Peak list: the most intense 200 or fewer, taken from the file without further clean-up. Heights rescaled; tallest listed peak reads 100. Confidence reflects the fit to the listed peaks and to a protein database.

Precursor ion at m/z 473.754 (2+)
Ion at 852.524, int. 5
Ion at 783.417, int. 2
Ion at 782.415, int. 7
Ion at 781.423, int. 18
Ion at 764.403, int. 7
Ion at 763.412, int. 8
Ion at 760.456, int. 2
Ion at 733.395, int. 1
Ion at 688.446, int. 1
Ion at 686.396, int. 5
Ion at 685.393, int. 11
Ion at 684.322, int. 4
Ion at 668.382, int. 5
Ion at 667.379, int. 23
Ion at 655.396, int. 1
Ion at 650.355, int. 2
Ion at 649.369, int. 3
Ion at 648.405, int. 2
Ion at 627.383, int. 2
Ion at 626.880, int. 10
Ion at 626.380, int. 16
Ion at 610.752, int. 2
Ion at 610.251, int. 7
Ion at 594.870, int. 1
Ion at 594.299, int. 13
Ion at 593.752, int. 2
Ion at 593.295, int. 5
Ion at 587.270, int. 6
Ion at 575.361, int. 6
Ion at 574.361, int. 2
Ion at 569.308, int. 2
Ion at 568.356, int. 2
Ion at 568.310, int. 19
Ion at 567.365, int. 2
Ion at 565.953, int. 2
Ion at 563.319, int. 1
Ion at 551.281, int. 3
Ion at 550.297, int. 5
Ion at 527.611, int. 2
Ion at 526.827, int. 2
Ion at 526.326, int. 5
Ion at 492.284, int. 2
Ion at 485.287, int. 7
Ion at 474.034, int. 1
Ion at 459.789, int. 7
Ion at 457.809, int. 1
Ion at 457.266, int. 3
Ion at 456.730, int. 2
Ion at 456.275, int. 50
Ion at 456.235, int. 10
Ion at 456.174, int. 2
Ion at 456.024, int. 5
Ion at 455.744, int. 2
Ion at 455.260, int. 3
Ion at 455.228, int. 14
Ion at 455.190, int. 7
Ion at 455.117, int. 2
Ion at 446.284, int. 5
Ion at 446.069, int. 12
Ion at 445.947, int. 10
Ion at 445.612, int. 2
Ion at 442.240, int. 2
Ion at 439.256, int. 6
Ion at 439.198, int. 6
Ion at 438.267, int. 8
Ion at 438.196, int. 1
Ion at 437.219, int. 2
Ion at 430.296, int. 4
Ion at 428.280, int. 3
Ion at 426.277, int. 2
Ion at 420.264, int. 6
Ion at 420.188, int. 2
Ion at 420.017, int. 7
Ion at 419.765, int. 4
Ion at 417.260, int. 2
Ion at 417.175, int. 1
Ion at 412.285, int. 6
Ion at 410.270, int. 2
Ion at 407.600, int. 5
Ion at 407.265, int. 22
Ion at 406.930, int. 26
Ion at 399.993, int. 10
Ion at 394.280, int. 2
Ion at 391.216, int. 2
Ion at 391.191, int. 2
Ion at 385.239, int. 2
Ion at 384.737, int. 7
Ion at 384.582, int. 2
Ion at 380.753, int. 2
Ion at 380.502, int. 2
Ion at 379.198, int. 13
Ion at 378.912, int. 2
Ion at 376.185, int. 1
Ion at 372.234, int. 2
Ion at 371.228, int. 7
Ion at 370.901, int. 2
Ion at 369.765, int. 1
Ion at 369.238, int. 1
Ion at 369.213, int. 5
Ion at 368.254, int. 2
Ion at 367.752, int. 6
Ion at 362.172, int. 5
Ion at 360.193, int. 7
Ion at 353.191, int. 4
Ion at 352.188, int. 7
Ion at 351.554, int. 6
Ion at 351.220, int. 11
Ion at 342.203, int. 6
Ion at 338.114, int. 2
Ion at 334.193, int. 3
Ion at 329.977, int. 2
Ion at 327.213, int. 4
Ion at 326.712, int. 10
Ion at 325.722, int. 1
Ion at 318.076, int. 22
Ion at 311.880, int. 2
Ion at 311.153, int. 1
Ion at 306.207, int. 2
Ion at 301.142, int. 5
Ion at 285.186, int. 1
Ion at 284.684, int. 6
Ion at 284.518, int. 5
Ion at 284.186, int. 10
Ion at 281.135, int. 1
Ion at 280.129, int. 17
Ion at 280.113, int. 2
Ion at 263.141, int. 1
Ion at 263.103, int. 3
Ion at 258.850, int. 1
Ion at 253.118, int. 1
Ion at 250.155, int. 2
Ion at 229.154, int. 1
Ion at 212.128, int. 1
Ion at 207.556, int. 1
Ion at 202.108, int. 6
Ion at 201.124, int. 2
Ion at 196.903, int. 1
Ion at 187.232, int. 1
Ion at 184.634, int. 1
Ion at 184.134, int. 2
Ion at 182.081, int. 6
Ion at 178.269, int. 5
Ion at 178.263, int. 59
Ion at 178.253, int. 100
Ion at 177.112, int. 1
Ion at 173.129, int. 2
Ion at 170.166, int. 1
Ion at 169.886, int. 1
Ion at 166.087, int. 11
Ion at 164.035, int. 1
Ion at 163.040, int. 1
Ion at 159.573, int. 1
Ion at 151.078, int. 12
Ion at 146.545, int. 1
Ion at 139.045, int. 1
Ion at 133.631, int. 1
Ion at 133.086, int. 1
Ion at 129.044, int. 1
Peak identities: 166.09 is y1, 280.13 is y2, 379.20 is y3, 492.28 is y4, 563.32 is y5, 650.36 is y6, 455.23 is b5, 568.31 is b6, 667.38 is b7, 781.42 is b8, 263.10 is y2-17, 362.17 is y3-17, 437.22 is b5-18, 438.20 is b5-17, 550.30 is b6-18, 551.28 is b6-17, 649.37 is b7-18, 763.41 is b8-18, 764.40 is b8-17, 281.14 is y2 13C, 569.31 is b6 13C, 668.38 is b7 13C
Best match: QPASAIVNF
Confidence: confident
Modifications: none; Formula: C43H67N11O13; Backbone bonds with an ion: 6 of 8; Observed mass: 945.493 Da

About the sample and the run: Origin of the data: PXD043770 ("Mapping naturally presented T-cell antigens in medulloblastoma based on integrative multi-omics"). Species: Homo sapiens. Tissue lysed in CHAPS buffer; HLA-I (W6/32) and HLA-II (Tü39/L243) immunoaffinity purification, TFA elution, ultrafiltration; some ZipTip C18 desalted, others direct injection; label-free DDA on Orbitrap Fusion Lumos. Enzyme: none (no digestion step). Setup: Orbitrap Fusion Lumos, CID.